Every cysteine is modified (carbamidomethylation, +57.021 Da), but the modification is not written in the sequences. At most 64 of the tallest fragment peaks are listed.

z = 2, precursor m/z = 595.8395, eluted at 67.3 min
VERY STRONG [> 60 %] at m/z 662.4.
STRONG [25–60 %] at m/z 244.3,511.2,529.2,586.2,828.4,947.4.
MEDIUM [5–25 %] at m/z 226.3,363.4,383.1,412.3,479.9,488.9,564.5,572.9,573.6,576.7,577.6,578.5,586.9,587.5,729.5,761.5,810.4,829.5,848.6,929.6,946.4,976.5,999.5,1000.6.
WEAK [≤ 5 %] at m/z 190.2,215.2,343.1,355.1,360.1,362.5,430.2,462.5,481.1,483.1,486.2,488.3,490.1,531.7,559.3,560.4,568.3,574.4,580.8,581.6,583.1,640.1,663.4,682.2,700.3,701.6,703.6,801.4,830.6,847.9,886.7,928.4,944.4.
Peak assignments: 215.2 b2+, 343.1 b3+, 363.4 y3+, 412.3 b4-H2O+, 430.2 b4+, 462.5 y4+, 479.9 y9-H2O++, 488.9 y9++, 511.2 b5-H2O+, 529.2 b5+, 586.9 prec-H2O++, 662.4 y6+, 663.4 y6+ iso1, 729.5 b7+, 761.5 y7+, 810.4 b8-H2O+, 828.4 b8+, 829.5 b8+ iso1, 848.6 y8+, 976.5 y9+
Suggested sequence: DVQSVAEVLPK(+6.02)
Reliability: confident
Also possible: n/a
Matched intensity: 52%; Bond coverage: 6 of 10; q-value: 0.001; Protein: Tryptophan synthase (TRP5, P00931); Observed mass: 1189.664 Da; Order not shown by the fragments: D1-V2, A6-E7, L9-K11

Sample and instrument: The analysed material came from Saccharomyces cerevisiae. Recorded for this sample: material: mother cells; treatment: alpha-factor synchronization; time: one cell cycle after G1 release; fraction: fraction 2. Proteolysis: trypsin. Note that the instrument was LTQ Orbitrap. MS2 resolution: low (0.5 m/z tolerance).